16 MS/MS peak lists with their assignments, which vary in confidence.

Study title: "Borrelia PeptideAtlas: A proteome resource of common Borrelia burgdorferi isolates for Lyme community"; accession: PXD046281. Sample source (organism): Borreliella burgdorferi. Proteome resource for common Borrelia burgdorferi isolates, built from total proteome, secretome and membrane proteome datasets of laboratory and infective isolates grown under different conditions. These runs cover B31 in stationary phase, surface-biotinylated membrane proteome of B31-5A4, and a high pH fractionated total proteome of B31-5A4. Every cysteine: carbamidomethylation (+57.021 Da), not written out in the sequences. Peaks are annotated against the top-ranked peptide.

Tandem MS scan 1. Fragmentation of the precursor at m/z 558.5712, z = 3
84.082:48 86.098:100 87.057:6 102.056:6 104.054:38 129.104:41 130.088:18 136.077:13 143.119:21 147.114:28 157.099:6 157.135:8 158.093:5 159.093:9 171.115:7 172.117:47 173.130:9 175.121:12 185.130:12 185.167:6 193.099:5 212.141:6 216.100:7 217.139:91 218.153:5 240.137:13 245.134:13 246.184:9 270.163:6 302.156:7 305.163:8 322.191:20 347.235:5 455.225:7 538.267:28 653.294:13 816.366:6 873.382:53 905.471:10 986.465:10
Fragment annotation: nothing assigned
Candidates: no confident match

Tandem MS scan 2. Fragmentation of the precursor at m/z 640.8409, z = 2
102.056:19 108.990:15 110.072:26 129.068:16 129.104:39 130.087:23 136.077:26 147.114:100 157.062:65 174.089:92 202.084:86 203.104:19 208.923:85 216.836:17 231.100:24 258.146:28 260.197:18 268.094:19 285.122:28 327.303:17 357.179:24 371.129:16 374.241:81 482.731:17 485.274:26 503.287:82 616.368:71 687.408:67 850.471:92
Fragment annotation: nothing assigned
Candidates: no reliable match

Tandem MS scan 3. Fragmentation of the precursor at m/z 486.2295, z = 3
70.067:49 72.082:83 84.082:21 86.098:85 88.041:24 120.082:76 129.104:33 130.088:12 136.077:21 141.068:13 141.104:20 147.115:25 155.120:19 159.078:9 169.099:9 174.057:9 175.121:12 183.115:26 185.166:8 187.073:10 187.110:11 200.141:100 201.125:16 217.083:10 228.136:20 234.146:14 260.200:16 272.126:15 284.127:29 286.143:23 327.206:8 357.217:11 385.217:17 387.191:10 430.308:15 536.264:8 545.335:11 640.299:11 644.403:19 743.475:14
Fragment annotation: nothing assigned
Candidates: none found

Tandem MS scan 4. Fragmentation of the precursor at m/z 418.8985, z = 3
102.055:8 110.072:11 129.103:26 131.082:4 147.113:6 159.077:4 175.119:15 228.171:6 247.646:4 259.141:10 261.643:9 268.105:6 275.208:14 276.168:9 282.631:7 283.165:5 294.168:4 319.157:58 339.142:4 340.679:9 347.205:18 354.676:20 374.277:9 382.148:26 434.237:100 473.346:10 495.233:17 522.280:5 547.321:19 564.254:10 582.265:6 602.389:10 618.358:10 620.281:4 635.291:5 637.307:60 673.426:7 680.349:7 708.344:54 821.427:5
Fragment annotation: nothing assigned
Candidates: unidentified

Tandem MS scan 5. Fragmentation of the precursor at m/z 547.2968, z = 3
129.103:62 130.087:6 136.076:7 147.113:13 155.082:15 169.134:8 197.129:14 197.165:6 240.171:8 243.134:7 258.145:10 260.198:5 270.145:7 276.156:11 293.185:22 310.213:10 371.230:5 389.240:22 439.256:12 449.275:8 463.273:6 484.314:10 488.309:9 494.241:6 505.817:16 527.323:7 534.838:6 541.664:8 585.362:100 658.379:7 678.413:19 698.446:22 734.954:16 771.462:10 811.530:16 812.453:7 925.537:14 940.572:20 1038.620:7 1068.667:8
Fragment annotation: nothing assigned
Candidates: no peptide assigned

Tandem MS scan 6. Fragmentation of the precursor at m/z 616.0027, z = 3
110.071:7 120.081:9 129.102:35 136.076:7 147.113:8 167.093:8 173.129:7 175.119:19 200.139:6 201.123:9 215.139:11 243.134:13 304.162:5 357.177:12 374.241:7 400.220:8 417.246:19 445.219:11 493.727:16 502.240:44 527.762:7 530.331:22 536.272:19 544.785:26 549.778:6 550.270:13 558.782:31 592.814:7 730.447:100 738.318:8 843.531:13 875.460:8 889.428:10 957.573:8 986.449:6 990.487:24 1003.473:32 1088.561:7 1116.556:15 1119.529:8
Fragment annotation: nothing assigned
Candidates: unidentified

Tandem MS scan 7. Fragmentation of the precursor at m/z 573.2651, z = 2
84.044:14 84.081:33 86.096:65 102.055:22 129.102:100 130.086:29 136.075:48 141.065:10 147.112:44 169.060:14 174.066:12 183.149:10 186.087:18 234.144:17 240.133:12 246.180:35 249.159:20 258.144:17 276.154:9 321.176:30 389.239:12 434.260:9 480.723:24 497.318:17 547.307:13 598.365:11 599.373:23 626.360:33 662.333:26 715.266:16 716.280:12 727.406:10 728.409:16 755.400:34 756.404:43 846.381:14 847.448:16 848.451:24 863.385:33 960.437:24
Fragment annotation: nothing assigned
Candidates: unknown

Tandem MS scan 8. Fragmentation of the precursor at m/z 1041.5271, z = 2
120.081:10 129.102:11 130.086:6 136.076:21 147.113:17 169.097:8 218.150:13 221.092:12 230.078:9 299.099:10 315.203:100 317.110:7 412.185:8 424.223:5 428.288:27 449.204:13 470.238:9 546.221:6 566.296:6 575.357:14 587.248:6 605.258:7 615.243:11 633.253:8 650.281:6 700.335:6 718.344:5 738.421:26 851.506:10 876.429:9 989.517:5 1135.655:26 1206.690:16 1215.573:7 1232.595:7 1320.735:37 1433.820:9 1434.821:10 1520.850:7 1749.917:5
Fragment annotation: nothing assigned
Candidates: unknown

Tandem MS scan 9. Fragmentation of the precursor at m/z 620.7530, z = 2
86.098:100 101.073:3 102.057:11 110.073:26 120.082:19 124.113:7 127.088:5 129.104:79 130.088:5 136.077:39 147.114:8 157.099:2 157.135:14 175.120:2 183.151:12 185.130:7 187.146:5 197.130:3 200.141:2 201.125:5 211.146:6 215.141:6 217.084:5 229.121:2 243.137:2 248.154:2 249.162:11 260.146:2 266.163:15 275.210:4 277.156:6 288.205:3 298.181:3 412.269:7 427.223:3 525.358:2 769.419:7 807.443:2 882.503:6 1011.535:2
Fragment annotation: nothing assigned
Candidates: not identified

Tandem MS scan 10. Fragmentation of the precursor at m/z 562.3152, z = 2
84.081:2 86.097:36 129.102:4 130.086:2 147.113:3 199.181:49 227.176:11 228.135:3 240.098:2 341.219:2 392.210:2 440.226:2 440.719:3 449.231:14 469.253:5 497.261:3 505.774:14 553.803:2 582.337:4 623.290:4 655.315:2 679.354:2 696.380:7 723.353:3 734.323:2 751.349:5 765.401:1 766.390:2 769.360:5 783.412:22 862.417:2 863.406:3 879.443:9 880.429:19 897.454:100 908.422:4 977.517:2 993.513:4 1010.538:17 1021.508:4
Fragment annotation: 897.454 = y(7) | 199.181 = a(2) | 86.097 = imm. L/I | 783.412 = y(6) | 880.429 = y(7)-NH3 | 1010.538 = y(8) | 505.774 = y(8)(2+) | 449.231 = y(7)(2+) | 227.176 = b(2) | 879.443 = y(7)-H2O | 751.349 = b(6) | 129.102 = y(1)-H2O | 993.513 = y(8)-NH3 | 147.113 = y(1) | 723.353 = a(6) | 440.719 = y(7)-NH3(2+) | 497.261 = y(8)-NH3(2+) | 228.135 = int. LN | 84.081 = imm. K-NH3 | 130.086 = y(1)-NH3 | 392.210 = y(6)(2+) | 341.219 = b(3) | 766.390 = y(6)-NH3 | 734.323 = b(6)-NH3 | 553.803 = precursor-NH3(2+) | 655.315 = y(5) | 977.517 = b(8) | 440.226 = y(7)-H2O(2+) | 765.401 = y(6)-H2O
Candidates: {"ILNKDS(+79.97)LLK": "99%"}

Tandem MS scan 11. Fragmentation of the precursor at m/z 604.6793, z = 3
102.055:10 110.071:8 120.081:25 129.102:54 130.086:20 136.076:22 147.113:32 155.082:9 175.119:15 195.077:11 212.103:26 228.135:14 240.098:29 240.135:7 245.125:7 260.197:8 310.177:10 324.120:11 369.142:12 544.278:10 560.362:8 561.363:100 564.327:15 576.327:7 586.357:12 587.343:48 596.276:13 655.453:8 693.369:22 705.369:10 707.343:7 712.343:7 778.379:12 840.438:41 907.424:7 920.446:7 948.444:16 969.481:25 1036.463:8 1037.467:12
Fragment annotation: nothing assigned
Candidates: not identified

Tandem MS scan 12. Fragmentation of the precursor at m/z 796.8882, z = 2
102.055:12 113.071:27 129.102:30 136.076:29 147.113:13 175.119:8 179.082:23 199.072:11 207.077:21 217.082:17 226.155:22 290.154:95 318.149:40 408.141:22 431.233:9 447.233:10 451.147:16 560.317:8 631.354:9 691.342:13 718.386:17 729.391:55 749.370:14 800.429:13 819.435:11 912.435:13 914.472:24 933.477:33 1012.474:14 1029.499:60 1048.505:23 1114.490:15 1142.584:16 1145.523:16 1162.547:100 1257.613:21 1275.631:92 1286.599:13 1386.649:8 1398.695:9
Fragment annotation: nothing assigned
Candidates: none found

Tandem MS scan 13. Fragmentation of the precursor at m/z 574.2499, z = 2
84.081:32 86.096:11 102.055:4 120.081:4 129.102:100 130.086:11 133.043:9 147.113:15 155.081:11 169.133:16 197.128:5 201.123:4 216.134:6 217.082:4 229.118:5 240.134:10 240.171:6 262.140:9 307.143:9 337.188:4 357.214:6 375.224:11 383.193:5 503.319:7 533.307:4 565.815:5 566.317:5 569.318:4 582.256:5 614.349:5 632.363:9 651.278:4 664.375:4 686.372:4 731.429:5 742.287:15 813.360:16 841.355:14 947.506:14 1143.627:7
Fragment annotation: nothing assigned
Candidates: unassigned

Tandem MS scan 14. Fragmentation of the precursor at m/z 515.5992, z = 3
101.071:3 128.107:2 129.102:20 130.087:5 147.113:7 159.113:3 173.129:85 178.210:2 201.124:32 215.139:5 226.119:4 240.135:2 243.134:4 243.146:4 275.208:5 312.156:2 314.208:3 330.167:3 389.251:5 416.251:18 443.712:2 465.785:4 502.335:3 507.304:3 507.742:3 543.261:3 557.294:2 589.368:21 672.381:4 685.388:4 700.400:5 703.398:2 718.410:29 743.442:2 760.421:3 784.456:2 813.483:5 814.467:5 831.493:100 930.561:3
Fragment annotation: nothing assigned
Candidates: unknown

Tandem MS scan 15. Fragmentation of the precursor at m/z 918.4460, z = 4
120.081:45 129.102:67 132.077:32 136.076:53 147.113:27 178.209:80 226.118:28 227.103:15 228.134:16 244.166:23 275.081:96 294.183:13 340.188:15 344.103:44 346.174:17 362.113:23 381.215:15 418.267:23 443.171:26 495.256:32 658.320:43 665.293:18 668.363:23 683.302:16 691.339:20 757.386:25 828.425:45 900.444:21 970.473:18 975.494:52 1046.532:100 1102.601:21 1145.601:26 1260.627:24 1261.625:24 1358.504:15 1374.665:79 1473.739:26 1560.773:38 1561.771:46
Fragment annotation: nothing assigned
Candidates: no reliable match

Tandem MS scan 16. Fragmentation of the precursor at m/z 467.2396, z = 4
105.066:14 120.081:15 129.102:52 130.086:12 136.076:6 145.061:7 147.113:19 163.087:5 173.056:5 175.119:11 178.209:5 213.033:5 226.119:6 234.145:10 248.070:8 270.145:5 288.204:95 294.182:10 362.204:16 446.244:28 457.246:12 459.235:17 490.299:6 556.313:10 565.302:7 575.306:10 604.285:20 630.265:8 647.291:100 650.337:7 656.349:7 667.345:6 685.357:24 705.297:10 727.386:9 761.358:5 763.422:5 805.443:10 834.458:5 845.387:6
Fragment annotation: nothing assigned
Candidates: no reliable match